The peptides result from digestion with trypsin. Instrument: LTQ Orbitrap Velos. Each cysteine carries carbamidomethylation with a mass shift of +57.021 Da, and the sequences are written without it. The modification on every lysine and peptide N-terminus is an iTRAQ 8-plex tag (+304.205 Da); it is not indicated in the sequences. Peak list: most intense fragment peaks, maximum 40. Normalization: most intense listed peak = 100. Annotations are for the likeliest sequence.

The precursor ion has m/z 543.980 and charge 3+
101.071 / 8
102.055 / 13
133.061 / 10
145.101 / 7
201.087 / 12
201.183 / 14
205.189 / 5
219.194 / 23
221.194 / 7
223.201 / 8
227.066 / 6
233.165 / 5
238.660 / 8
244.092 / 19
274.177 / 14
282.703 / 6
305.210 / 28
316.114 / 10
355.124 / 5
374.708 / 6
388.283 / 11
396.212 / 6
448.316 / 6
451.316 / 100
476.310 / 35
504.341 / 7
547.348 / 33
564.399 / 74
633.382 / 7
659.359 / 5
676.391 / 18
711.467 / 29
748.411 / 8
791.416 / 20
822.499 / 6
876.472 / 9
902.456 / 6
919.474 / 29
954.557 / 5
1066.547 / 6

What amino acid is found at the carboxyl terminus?
K, lysine.

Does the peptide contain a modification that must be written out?
None.

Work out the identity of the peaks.
101.071,immonium Q
244.092,int DQ
282.703,y2++
305.210,cleaved tag
451.316,y1
564.399,y2
659.359,b4-NH3
676.391,b4
711.467,y3
791.416,b5
822.499,y4-NH3
902.456,b6-NH3
919.474,b6
954.557,y5
1066.547,b7

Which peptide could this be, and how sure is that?
- ATQADQFIK (secure)

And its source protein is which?
2Fe-2S ferredoxin-type domain-containing protein (PTTT1_LOCUS9548, A0A8J9X427), residues 107 to 115.

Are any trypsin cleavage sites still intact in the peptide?
None were missed.